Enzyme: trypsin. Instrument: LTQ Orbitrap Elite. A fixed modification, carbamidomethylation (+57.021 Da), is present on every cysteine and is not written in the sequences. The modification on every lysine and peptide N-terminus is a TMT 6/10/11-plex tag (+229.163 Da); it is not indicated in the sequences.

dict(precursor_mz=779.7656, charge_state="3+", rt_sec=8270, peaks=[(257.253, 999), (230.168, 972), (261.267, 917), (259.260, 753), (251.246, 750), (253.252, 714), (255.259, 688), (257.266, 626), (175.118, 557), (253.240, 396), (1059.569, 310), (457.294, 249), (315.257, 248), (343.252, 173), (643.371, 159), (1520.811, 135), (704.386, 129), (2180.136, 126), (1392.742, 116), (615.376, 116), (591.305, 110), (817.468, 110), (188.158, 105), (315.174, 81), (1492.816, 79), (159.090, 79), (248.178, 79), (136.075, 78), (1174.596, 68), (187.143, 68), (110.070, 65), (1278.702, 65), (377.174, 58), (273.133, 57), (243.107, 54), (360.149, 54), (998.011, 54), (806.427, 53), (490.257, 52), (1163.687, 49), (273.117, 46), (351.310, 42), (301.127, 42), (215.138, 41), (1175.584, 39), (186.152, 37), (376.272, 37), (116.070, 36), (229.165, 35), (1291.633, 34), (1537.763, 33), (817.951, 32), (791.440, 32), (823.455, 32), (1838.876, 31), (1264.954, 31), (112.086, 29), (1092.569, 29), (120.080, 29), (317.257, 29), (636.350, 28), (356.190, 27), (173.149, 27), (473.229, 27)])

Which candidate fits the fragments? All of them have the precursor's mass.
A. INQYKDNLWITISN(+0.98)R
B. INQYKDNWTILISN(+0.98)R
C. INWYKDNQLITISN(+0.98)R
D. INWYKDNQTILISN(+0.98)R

C
Matched b and y ions by option: 9 for A, 8 for B, 17 for C and 15 for D.

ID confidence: 99%
Annotation: 230.168: intact tag | 175.118: y1 | 1059.569: y9 | 457.294: b2 | 315.257: a1 | 343.252: b1 | 643.371: b3 | 1520.811: b8 | 704.386: y6 | 1392.742: b7 | 615.376: a3 | 591.305: y5 | 817.468: y7 | 1492.816: a8 | 159.090: Imm-W | 136.075: Imm-Y | 1174.596: y10 | 1278.702: b6 | 377.174: y3 | 360.149: y3-NH3 | 998.011: y14++ | 806.427: b4 | 490.257: y4 | 1163.687: b5 | 273.117: y2-NH3 | 112.086: Imm-R-NH3 | 636.350: internal-YKD | 356.190: internal-NQL | 473.229: y4-NH3